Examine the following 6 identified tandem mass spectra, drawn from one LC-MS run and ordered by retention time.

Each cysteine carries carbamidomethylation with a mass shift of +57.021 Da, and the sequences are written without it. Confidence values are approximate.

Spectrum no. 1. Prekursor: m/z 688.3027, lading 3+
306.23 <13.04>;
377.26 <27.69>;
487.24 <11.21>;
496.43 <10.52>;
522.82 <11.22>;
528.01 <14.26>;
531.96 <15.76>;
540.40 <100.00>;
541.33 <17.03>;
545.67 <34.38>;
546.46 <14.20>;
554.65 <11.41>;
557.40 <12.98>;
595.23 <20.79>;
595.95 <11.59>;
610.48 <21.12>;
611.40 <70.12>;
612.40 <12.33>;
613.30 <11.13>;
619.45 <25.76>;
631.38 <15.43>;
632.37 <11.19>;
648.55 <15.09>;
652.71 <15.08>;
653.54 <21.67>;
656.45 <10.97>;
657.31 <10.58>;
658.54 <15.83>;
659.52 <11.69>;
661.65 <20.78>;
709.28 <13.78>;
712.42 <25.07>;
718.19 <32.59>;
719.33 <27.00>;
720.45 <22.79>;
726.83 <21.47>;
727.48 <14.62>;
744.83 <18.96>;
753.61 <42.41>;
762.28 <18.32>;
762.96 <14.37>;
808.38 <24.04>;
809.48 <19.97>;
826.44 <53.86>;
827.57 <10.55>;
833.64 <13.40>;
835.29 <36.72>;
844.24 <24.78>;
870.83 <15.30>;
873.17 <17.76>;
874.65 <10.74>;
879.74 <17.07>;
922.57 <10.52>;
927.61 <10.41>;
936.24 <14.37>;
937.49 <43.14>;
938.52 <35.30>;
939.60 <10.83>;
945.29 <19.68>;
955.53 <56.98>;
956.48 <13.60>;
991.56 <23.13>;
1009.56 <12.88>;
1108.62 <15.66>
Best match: YHGGAAYDSSVENTAYAMR - 0.99
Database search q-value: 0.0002 | Order not shown by the fragments: Y1-A6, Y7-S10, M18-R19
What each peak is: y2 +MR 306.23; y3 +A 377.26; y4 +Y 540.40; y5 +A 611.40; y6 +T 712.42; y7 +N 826.44; y8 +E 955.53; y9++ +V 528.01; b6 557.40; b10 1009.56; b11 +V 1108.62; b12++ +E 619.45; b14++ +NT 726.83; b17++ +AYA 879.74; y8-H2O 937.49; b10-H2O++ 496.43; b12-H2O++ 610.48; b15-H2O++ or y13++ 753.61; y4 13C 541.33; y5 13C 612.40; y7 13C 827.57; y8 13C 956.48

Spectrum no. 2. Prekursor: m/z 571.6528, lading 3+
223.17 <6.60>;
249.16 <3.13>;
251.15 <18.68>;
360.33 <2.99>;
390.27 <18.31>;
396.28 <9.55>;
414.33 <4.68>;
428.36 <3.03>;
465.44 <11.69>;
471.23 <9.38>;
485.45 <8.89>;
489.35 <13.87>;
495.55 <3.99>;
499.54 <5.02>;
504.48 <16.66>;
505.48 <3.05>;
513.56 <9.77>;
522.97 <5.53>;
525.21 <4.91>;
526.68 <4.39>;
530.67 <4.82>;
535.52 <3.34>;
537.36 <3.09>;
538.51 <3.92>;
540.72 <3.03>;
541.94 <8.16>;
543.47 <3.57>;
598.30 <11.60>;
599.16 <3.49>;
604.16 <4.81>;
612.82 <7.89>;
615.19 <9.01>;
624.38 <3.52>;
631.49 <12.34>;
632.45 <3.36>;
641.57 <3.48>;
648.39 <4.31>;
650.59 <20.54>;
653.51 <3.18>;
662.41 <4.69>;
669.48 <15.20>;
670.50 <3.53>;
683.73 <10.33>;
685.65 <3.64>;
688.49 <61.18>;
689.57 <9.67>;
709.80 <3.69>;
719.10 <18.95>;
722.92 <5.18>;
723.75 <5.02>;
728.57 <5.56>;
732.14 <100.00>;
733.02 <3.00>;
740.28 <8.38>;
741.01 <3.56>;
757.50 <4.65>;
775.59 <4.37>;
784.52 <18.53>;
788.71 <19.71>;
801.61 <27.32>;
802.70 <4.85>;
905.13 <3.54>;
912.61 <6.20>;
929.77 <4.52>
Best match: HLYALADKLGAAVGASR - 0.99
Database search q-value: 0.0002 | Order not shown by the fragments: G14-R17
What each peak is: y4 390.27; y5 +V 489.35; y7 +AA 631.49; y8 +G 688.49; y9 +L 801.61; y10 +K 929.77; y10++ 465.44; y11++ +D 522.97; y13++ +LA 615.19; y14++ +A 650.59; y15++ +Y 732.14; y16++ +L 788.71; b2 +HL 251.15; b3 +Y 414.33; b4 +A 485.45; b5 +L 598.30; b6 +A 669.48; b7 +D 784.52; b8 +K 912.61; b9++ +L 513.56; b10++ +G 541.94; b3-H2O 396.28; b9-H2O++ 504.48; b5 13C 599.16; y7 13C 632.45; y8 13C 689.57; y9 13C 802.70

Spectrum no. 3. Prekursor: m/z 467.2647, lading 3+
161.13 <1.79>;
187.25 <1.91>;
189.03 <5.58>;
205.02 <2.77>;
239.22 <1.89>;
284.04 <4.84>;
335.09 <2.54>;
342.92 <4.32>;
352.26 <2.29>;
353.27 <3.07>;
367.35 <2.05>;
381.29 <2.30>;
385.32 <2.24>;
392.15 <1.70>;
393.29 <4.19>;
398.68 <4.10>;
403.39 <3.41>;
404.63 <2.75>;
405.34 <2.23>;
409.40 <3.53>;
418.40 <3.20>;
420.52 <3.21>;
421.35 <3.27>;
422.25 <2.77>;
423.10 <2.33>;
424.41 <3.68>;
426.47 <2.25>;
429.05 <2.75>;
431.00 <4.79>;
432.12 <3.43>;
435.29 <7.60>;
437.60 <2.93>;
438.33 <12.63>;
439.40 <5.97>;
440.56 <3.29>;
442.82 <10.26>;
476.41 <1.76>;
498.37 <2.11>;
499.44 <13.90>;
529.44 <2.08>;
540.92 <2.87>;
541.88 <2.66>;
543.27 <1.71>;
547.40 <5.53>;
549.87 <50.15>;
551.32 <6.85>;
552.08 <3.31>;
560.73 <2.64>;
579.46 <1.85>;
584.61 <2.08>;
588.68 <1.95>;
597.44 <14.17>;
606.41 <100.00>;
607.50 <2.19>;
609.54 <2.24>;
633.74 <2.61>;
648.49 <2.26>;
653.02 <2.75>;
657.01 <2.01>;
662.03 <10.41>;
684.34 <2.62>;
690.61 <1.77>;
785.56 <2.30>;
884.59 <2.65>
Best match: STLTIVTHALTDK - 0.99
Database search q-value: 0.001 | Order not shown by the fragments: A9-K13
What each peak is: y5 547.40; y6 +H 684.34; y6++ 342.92; y7 +T 785.56; y7++ 393.29; y8 +V 884.59; y8++ 442.82; y9++ +I 499.44; y10++ +T 549.87; y11++ +L 606.41; y12++ +T 657.01; y12+++ 438.33; b2 +ST 189.03; b4 +LT 403.39; b5-H2O 498.37; b6-H2O or y11-H2O++ 597.44

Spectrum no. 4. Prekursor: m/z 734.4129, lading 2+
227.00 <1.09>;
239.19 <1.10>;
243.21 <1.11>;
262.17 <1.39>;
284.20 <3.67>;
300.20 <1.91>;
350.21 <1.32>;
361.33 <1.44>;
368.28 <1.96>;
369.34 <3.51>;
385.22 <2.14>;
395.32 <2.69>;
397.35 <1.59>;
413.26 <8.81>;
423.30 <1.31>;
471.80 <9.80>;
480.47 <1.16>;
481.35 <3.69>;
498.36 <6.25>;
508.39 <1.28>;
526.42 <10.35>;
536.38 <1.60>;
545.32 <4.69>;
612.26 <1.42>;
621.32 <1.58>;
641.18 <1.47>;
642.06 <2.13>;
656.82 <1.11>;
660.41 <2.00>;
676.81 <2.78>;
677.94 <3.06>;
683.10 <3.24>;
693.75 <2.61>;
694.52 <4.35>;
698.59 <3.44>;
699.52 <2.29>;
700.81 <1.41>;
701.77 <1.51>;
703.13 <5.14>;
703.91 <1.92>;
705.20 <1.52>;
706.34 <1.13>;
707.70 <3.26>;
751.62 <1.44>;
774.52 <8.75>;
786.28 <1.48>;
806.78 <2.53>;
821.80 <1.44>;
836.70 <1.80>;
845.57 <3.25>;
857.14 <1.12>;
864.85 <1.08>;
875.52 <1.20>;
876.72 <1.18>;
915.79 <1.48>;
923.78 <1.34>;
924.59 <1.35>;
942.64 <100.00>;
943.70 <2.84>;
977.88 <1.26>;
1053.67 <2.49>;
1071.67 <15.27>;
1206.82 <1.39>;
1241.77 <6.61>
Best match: LIGLEPAGGDALVSR - 0.99
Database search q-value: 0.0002 | Order not shown by the fragments: A11-R15
What each peak is: y5 545.32; y6 +D 660.41; y8 +GG 774.52; y9 +A 845.57; y10 +P 942.64; y10++ 471.80; y11 +E 1071.67; y13 +GL 1241.77; y14++ +I 677.94; b3 +LIG 284.20; b5 +LE 526.42; b7 +PA 694.52; y11-H2O 1053.67; a4 369.34; a5 498.36; y10 13C 943.70

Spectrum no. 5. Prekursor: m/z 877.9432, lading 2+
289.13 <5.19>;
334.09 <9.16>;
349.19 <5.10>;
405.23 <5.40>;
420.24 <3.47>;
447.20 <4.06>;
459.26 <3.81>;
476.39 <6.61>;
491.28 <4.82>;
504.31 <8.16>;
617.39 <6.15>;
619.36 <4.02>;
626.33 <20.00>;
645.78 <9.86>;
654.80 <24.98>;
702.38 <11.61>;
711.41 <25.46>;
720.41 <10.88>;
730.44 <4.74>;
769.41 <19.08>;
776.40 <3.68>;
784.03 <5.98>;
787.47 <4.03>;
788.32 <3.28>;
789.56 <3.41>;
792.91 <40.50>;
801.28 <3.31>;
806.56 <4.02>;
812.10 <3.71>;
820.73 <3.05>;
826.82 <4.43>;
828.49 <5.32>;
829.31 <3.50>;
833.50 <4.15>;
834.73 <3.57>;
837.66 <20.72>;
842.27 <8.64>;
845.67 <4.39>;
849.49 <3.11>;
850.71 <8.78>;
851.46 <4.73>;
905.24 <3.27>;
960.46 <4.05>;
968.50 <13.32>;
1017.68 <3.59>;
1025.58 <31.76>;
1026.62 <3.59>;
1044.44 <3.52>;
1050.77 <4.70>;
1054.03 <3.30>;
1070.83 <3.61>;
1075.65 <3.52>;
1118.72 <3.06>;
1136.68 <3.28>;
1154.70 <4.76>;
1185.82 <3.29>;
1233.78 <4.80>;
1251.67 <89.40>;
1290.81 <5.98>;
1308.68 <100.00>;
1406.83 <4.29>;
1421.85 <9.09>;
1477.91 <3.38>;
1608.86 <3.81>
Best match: VAYLGPEGTFTQAAAMK - 0.99
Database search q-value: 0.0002 | Order not shown by the fragments: T9-F10
What each peak is: y3 +AMK 349.19; y4 +A 420.24; y5 +A 491.28; y6 +Q 619.36; y7 +T 720.41; y9 +TF 968.50; y10 +G 1025.58; y11 +E 1154.70; y12 +P 1251.67; y12++ 626.33; y13 +G 1308.68; y13++ 654.80; y14 +L 1421.85; y14++ 711.41; y15++ +Y 792.91; y16++ +A 828.49; b3 +VAY 334.09; b4 +L 447.20; b5 +G 504.31; b7 +PE 730.44; b8 +G 787.47; b14 1406.83; b15 +A 1477.91; b16 +M 1608.86; y8-H2O 849.49; y12-H2O 1233.78; y13-H2O++ 645.78; b8-H2O 769.41; b10-H2O 1017.68; b11-H2O 1118.72; a5 476.39; a7 or y7-H2O 702.38; y10 13C 1026.62

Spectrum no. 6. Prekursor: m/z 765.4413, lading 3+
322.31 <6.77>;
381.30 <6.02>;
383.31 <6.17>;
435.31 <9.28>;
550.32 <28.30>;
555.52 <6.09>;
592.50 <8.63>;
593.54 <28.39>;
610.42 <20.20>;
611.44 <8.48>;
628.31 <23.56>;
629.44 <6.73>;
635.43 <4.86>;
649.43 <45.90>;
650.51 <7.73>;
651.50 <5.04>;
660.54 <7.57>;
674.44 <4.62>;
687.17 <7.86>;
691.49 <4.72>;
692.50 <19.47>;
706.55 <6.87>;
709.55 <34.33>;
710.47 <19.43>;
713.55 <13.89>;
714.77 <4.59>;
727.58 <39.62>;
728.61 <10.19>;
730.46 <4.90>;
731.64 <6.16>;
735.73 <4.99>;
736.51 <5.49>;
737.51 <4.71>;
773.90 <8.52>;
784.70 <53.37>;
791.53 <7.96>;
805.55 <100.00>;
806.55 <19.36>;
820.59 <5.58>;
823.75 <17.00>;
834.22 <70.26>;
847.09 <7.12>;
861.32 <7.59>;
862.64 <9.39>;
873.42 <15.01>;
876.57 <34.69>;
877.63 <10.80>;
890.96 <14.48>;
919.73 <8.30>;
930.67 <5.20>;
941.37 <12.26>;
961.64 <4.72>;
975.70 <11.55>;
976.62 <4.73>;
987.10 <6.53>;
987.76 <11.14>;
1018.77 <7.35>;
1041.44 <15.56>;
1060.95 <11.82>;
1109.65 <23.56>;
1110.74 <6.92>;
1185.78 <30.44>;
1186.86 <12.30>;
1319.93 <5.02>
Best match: NVSLTIVGPEVPLVAGVVDLFR - 0.99
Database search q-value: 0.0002 | Order not shown by the fragments: N1-V2, S3-L4, G8-V11, P12-L13
What each peak is: y2 +FR 322.31; y3 +L 435.31; y4 +D 550.32; y5 +V 649.43; y7 +GV 805.55; y8 +A 876.57; y9 +V 975.70; y11 +PL 1185.78; y11++ 593.54; y15++ 784.70; y16++ +V 834.22; y17++ +I 890.96; y18++ +T 941.37; y20++ +SL 1041.44; b6 628.31; b7 +V 727.58; b11 1109.65; b11++ 555.52; b13 +PL 1319.93; b13++ 660.54; b16++ +VAG 773.90; b17++ +V 823.75; b18++ +V 873.42; b19++ +D 930.67; b20++ +L 987.10; b21++ +F 1060.95; y6-H2O 730.46; b6-H2O 610.42; b15-H2O++ 736.51; b7-H2O or b14++ 709.55; b6 13C 629.44; y5 13C 650.51; b7 13C 728.61; y7 13C 806.55; y8 13C 877.63; y9 13C 976.62; b11 13C 1110.74; y11 13C 1186.86

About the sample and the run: Peptides were generated by digestion with trypsin. Fragment tolerance: 0.5 m/z.